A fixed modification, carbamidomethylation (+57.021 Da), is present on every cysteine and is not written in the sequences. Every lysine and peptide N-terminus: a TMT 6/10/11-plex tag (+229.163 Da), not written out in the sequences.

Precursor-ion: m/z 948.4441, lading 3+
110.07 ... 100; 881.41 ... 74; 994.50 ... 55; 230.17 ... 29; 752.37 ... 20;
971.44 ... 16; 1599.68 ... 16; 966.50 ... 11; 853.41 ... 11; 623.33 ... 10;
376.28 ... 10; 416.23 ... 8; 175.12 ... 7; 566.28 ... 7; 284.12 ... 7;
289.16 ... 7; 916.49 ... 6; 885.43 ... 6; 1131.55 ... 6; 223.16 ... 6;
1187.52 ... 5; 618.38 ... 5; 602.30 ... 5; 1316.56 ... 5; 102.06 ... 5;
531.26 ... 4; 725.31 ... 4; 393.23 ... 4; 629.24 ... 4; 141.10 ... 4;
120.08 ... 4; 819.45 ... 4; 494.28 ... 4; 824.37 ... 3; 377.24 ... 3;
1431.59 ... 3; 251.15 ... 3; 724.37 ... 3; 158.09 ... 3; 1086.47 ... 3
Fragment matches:
102.06,E immonium
110.07,H immonium
120.08,F immonium
158.09,y1-17
175.12,y1
223.16,int(LH-28)
230.17,cleaved tag
251.15,int(LH)
284.12,int(PAD)
289.16,y3
393.23,b1
494.28,b2
566.28,b7(2+)
623.33,b3
629.24,int(PADETD)
724.37,a4
725.31,y6
752.37,b4
824.37,y7
881.41,b5
966.50,a6
971.44,y8
994.50,b6
1086.47,y9
1131.55,b7
1187.52,y10
1316.56,y11
1431.59,y12
1599.68,y14
Proposed peptide: YTEEELHIPADETDFVCFEGGR
Assignment confidence: 99%
Not ruled out: n/a
Formula: C122[13C]4H184N29[15N]O43S
Theoretical neutral mass: 2842.2959 Da
Explained intensity: 87%
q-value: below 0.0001
From protein: Transport and Golgi organization protein 1 homolog (Mia3, Q8BI84)
Position in protein: 108-129
Protein's organism: Mus musculus
Residues the ladder does not order: P9-A10, C17-E19

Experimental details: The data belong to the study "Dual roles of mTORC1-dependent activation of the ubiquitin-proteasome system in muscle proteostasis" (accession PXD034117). Species: Mus musculus. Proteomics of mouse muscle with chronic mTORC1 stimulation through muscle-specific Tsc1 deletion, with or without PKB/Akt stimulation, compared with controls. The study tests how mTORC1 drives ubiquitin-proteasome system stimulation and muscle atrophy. Recorded for this sample: material: skeletal muscle. Enzyme used for proteolysis: trypsin. Instrument for these spectra: Q Exactive HF.